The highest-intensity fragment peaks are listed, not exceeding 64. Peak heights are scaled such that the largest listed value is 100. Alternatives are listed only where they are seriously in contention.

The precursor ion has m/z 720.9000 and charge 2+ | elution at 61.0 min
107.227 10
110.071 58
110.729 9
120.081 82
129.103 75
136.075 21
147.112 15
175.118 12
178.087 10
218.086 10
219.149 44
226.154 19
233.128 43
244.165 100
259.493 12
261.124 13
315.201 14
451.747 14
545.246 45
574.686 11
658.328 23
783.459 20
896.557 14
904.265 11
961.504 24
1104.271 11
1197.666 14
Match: (+26.02)-AYFHLLNQIAPK
Confidence in the match: 85%
Theoretical neutral mass: 1439.7925 Da; Precursor mass error: -4.9 ppm; Matched intensity: 74%; Backbone bonds with an ion: 6 of 11; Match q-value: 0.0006; Stretches of unproven order: A1-Y2, F3-H4, L6-I9
Fragment assignments: 110.071 [imm. H], 120.081 [imm. F], 129.103 [y1-H2O], 136.075 [imm. Y], 147.112 [y1], 226.154 [y2-H2O], 233.128 [a2], 244.165 [y2], 261.124 [b2], 315.201 [y3], 545.246 [b4], 658.328 [b5], 783.459 [y7], 896.557 [y8]

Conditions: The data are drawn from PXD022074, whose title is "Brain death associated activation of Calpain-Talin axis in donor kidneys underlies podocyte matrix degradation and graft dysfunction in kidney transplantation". Organism(s): Homo sapiens. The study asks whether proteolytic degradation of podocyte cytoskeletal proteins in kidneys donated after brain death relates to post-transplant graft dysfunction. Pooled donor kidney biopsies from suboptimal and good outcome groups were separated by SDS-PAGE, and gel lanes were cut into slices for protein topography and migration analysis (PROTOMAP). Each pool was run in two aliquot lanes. Proteins were cut into peptides with trypsin. Spectrometer: Q Exactive HF.